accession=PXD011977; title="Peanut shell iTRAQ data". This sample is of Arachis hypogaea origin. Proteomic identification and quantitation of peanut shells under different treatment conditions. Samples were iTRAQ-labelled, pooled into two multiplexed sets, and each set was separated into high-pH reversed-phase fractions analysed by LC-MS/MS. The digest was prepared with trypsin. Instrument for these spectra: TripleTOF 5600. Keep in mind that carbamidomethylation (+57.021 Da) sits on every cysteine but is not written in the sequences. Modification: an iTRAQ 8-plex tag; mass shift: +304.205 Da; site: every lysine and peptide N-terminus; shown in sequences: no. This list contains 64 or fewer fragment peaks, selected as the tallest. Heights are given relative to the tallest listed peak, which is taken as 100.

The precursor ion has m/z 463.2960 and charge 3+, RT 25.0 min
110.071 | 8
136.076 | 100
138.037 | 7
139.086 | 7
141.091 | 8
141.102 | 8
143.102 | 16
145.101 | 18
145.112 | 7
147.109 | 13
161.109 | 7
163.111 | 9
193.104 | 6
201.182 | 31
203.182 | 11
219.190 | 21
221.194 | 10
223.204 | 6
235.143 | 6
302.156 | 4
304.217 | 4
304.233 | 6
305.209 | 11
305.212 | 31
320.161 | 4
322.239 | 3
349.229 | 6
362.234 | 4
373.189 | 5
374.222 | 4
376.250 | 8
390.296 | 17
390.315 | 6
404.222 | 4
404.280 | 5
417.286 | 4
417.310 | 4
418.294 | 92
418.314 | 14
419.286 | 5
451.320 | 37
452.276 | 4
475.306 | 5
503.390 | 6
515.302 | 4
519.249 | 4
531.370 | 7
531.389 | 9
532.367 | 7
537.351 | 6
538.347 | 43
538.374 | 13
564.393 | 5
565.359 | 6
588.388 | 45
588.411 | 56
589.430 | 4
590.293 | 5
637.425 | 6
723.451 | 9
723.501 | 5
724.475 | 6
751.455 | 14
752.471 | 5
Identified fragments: y1 451.320, y2 538.347, y3 637.425, b1 418.294, b2 531.389, b3 588.411, b4 751.455, a1 390.296, a2 503.390, internal-GYV 320.161, Y immonium 136.076, whole tag 305.212
Call: LLGYVSK
Probability: 95%
Calculated mass: 1386.8696 Da | Share of listed intensity explained: 49% | Backbone bonds with an ion: 6 of 6 | Observed mass: 1386.866 Da | Order taken from the database: none